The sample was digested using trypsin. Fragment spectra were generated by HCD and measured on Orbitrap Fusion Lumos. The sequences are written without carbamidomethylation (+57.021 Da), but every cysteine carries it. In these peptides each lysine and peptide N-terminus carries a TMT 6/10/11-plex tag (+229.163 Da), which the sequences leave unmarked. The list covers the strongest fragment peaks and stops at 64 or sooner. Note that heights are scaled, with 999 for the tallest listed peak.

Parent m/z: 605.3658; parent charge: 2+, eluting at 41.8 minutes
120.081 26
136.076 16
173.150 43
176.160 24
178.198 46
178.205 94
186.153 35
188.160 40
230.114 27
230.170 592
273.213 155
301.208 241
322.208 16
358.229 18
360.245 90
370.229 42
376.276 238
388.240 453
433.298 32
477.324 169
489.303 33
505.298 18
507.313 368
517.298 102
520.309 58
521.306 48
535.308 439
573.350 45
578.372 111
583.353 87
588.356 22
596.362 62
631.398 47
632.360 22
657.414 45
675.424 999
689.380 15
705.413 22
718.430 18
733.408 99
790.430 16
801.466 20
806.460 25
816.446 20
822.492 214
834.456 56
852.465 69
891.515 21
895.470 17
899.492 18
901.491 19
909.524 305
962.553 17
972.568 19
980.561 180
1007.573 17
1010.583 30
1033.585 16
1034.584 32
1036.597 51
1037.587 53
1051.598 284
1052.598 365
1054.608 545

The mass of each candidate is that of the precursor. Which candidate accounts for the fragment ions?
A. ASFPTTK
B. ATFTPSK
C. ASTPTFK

Answer: A, ASFPTTK. b and y ions matched: 12 for A, 4 for B and 6 for C.

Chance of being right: 0.99
Fragment ions:
376.276,y1
477.324,y2
578.372,y3
675.424,y4
822.492,y5
909.524,y6
301.208,b1
388.240,b2
535.308,b3
632.360,b4
733.408,b5
834.456,b6
657.414,y4-H2O
891.515,y6-H2O
370.229,b2-H2O
517.298,b3-H2O
816.446,b6-H2O
273.213,a1
360.245,a2
507.313,a3
705.413,a5
806.460,a6
596.362,prec-H2O++
120.081,imm. F
230.170,tag ion